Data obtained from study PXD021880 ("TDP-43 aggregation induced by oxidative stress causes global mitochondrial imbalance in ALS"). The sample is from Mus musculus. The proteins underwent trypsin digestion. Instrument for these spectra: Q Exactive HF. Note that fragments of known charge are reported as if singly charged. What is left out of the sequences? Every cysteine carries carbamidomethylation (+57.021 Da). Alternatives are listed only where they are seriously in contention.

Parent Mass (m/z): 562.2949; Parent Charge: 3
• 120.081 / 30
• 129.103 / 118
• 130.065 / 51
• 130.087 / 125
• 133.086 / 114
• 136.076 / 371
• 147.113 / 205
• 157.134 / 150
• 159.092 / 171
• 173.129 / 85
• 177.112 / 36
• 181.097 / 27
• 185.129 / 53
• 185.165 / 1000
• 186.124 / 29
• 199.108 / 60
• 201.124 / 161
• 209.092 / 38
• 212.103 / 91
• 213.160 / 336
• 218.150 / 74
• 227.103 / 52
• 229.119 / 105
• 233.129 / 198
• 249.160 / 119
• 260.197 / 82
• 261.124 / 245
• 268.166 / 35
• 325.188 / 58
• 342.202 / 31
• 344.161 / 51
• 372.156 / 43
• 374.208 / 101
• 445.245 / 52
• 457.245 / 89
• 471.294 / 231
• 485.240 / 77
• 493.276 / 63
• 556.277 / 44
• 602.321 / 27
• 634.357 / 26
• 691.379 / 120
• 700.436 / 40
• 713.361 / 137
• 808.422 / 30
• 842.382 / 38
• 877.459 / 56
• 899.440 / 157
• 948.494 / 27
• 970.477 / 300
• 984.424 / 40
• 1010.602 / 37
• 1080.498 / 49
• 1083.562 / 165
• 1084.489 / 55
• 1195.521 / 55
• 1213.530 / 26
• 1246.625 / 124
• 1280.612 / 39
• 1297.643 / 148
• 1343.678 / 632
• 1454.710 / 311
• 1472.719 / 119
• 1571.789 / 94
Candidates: unknown
Measured neutral mass: 1683.863 Da